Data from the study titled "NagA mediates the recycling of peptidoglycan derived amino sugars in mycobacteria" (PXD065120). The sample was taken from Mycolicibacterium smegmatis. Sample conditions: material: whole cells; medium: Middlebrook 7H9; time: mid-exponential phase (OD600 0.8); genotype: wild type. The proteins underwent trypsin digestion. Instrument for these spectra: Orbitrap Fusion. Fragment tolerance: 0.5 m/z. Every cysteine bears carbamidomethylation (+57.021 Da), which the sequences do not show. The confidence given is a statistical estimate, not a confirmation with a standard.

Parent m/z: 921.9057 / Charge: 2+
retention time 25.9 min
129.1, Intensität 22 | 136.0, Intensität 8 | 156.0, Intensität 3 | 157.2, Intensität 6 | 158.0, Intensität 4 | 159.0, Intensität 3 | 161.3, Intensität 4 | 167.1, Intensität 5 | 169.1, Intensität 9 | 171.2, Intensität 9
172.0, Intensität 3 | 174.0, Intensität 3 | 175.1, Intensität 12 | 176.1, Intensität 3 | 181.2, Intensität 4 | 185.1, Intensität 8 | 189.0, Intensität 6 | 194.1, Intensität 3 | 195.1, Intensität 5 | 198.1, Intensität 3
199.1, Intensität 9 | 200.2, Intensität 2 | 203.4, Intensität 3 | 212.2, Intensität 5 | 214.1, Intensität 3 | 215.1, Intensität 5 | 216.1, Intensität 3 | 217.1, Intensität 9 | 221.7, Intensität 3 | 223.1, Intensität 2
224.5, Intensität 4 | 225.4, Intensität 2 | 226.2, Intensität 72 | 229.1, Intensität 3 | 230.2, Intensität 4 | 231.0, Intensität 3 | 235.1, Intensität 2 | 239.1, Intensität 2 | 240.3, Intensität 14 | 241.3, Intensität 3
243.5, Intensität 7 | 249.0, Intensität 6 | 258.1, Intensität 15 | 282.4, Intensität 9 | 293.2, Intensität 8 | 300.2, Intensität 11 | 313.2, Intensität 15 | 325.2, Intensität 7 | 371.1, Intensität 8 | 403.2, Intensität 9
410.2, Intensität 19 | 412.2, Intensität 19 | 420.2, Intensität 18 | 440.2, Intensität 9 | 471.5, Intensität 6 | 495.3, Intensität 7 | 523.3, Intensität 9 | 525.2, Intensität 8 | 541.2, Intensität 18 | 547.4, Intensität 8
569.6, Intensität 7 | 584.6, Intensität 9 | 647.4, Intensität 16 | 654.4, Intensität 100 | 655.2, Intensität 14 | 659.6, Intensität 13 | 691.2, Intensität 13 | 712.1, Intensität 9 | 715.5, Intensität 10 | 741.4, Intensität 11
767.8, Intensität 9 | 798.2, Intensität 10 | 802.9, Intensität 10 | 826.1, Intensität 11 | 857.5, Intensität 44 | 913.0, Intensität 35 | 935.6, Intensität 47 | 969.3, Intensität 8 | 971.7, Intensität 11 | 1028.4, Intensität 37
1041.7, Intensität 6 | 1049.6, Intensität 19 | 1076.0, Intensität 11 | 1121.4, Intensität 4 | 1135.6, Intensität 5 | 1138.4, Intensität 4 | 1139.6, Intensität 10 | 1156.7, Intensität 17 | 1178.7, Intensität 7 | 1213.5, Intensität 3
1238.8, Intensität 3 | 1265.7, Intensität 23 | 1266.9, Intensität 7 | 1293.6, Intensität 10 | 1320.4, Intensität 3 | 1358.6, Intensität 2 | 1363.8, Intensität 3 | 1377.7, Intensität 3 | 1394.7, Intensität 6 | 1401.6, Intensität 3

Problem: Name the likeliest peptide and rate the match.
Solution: EQYEHQGNPYYSTAR (confidence 99%)

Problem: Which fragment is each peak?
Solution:
- 136.0: imm(Y)
- 157.2: y1-H2O
- 175.1: y1
- 229.1: y2-NH3
- 230.2: a2
- 258.1: b2
- 403.2: b3-H2O
- 420.2: y7-H2O(2+)
- 647.4: y11(2+)
- 712.1: y12(2+)
- 798.2: b6-NH3
- 857.5: y7
- 913.0: precursor-H2O(2+)
- 969.3: b8-NH3
- 1028.4: y9
- 1139.6: y10-NH3
- 1156.7: y10
- 1293.6: y11